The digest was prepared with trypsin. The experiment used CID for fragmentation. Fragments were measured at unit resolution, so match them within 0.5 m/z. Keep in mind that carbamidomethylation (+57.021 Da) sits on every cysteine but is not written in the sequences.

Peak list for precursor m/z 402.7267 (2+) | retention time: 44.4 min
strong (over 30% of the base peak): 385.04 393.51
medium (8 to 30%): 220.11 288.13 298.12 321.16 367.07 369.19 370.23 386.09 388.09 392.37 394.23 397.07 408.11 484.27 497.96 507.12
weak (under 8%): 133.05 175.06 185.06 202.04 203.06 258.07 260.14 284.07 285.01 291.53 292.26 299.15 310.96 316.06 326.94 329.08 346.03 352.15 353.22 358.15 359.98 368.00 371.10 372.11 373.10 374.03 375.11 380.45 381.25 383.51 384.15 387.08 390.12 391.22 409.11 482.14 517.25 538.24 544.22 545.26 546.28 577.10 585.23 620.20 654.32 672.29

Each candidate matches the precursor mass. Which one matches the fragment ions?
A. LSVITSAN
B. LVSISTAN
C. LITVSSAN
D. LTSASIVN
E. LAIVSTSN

Final answer: E, LAIVSTSN.

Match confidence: 99%
Interpreted peaks:
- 133.05: y1
- 185.06: b2
- 202.04: y2-18
- 220.11: y2
- 298.12: b3
- 321.16: y3
- 369.19: a4
- 390.12: y4-18
- 393.51: precursor-18(2+)
- 397.07: b4
- 408.11: y4
- 409.11: y4 13C
- 484.27: b5
- 507.12: y5
- 585.23: b6
- 620.20: y6
- 654.32: b7-18
- 672.29: b7